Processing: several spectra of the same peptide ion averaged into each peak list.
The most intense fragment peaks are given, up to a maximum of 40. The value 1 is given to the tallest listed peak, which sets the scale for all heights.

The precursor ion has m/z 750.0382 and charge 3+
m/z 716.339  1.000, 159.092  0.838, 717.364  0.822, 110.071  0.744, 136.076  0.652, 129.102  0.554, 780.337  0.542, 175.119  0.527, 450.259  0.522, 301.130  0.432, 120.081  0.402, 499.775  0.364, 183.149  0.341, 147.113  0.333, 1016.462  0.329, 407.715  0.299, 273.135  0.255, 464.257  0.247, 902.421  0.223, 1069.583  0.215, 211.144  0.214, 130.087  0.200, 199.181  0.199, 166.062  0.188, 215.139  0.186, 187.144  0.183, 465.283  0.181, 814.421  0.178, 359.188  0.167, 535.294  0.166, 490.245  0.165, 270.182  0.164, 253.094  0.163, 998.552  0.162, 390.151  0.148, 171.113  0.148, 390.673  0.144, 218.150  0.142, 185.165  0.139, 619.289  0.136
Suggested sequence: ITIHHDPIAAVNWPEM(ox)TMR (confidence 70%); ITIHHDPIAAVNWPEMTM(ox)R (confidence 30%)
Positional isomers that this scan does not fully resolve.
From protein: Cation efflux system protein CusF (cusF, P77214); Position in protein: 54-72
Explained peaks (top candidate): imm. H = 110.07 | imm. W = 159.09 | int. AV = 171.11 | y1 = 175.12 | int. PI-CO = 183.15 | a2 = 187.14 | int. PI = 211.14 | b2 = 215.14 | int. HD = 253.09 | int. NW-CO = 273.14 | int. NW = 301.13 | b6(2+) = 359.19 | int. HHD = 390.15 | y6(2+) = 390.67 | b7(2+) = 407.72 | b8(2+) = 464.26 | b4 = 465.28 | y4-CH4SO = 490.25 | b9(2+) = 499.78 | b10(2+) = 535.29 | y5-CH4SO = 619.29 | y6-CH4SO = 716.34 | b6 = 717.36 | y6 = 780.34 | b7 = 814.42 | y7-CH4SO = 902.42 | b9 = 998.55 | y8-CH4SO = 1016.46 | b10 = 1069.58

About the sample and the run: The biological material was derived from Escherichia coli. Fragmentation mode: HCD.